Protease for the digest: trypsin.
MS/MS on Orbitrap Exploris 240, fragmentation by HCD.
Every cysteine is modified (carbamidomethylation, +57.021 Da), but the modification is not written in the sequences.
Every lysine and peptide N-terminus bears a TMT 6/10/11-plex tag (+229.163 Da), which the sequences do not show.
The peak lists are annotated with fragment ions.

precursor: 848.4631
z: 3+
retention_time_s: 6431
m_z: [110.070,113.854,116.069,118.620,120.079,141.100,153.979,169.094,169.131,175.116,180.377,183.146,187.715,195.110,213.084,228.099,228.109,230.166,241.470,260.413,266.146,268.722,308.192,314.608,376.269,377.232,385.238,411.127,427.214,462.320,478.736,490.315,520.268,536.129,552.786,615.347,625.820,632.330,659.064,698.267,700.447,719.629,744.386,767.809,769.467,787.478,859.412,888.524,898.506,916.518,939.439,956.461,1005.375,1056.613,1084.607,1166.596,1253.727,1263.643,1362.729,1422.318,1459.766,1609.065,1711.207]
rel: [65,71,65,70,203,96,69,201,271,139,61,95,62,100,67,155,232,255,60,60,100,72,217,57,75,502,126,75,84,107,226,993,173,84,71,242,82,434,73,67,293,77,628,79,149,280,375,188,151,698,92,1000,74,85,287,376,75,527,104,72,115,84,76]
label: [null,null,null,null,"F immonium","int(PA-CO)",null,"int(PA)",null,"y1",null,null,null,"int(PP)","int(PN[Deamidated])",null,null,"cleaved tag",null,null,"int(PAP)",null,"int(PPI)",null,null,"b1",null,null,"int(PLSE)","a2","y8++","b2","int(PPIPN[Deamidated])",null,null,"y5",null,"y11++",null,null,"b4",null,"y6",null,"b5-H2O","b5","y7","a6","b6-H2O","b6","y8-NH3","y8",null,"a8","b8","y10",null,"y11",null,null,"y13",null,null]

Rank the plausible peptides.
FIPLSEPAPVPPIPN[Deamidated]EQQLAR (confident)